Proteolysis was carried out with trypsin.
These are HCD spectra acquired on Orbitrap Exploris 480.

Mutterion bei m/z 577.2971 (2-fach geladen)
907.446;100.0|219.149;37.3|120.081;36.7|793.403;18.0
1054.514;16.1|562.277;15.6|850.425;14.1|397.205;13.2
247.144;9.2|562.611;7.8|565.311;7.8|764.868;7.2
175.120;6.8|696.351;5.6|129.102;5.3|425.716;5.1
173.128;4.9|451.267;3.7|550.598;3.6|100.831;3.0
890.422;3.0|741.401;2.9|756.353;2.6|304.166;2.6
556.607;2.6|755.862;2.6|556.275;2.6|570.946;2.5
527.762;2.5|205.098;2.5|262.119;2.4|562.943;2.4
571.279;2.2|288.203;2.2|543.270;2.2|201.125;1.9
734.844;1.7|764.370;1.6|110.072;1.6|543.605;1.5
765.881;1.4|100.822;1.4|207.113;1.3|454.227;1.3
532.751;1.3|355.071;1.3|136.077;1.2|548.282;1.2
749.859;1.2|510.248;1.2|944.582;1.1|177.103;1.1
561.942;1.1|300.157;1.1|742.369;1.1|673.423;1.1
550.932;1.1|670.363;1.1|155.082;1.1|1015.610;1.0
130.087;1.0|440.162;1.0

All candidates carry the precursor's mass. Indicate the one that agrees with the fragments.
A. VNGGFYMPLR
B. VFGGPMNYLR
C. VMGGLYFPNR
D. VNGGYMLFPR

It's B: VFGGPMNYLR.

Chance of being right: 0.99
Ions assigned: 120.081 = imm(F) | 136.077 = imm(Y) | 155.082 = internal GP | 175.120 = y1 | 177.103 = internal FG-28 | 205.098 = internal FG | 219.149 = a2 | 247.144 = b2 | 262.119 = internal FGG | 288.203 = y2 | 304.166 = b3 | 397.205 = y6^2 | 425.716 = y7^2 | 451.267 = y3 | 454.227 = y8^2 | 527.762 = y9^2 | 548.282 = y4-17 | 565.311 = y4 | 696.351 = y5 | 793.403 = y6 | 850.425 = y7 | 890.422 = y8-17 | 907.446 = y8 | 1054.514 = y9